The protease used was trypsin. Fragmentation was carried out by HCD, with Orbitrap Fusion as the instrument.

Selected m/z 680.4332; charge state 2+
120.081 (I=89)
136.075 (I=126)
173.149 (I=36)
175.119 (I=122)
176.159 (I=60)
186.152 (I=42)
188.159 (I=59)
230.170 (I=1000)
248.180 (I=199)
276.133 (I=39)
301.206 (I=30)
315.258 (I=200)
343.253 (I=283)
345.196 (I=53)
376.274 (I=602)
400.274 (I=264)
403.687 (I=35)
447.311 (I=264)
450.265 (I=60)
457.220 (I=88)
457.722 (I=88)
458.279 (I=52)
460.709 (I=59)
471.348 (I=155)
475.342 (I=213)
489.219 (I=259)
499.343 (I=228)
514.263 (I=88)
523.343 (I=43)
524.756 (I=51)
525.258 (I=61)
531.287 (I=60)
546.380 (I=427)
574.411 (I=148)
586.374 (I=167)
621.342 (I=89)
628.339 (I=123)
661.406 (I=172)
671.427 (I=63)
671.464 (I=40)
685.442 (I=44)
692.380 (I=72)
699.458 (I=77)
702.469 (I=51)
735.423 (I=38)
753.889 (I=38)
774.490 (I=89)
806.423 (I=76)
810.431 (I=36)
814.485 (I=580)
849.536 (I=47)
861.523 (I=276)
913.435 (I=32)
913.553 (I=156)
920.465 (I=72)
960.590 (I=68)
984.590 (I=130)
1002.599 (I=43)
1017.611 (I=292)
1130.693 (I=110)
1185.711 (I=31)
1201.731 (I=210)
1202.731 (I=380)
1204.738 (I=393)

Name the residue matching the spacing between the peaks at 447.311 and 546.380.
Spacing 99.069 -> valine (V), residue mass 99.068.

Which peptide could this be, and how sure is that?
(+229.16)-LGVSLDVAK(+229.16), probability 99%

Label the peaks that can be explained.
230.170 is whole tag | 315.258 is a1+ | 343.253 is b1+ | 376.274 is y1+ | 400.274 is b2+ | 447.311 is y2+ | 471.348 is a3+ | 499.343 is b3+ | 546.380 is y3+ | 586.374 is b4+ | 661.406 is y4+ | 671.427 is p-H2O++ | 671.464 is a5+ | 699.458 is b5+ | 774.490 is y5+ | 814.485 is b6+ | 861.523 is y6+ | 913.553 is b7+ | 960.590 is y7+ | 984.590 is b8+ | 1017.611 is y8+

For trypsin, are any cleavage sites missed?
It has none.

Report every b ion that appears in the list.
b1, b2, b3, b4, b5, b6, b7 and b8.

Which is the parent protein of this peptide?
Protein disabled (Dab, P98081), residues 243 to 251; the same sequence is also encoded elsewhere (other genes: 2).